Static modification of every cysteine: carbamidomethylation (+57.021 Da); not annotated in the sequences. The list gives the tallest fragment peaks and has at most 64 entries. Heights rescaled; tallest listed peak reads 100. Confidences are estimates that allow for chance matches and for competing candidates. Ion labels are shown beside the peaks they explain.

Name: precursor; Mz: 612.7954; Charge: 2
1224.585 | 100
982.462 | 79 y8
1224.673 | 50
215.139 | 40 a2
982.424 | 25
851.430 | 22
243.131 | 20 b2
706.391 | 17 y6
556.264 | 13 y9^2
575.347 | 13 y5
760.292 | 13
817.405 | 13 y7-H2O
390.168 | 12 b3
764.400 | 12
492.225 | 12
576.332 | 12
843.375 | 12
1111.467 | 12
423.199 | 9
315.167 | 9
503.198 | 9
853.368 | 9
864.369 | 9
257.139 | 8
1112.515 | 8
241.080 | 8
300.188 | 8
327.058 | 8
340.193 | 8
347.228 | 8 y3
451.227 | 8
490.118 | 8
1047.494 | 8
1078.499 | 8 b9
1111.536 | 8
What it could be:
* IEM[Oxidation]EMEVVTK 0.90
* IEMEM[Oxidation]EVVTK 0.10
Too few site-determining ions to place the modification firmly.
Modified residues: oxidation on M3; Elemental formula: C51H89N11O19S2; Theoretical neutral mass: 1223.5778 Da; Error: -1.2 ppm; Matched intensity: 36%; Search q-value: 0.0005; Taxon: Fasciola hepatica; Observed mass: 1223.576 Da; Residues the ladder does not order: E6-V7, V8-T9

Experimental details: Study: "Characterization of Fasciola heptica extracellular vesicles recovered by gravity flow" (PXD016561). Organism: Fasciola hepatica. Experimental condition: material: extracellular vesicles from excretory-secretory products; time: adult stage, 5 h culture; extract: gravity flow dialysis isolation. The proteins underwent trypsin digestion.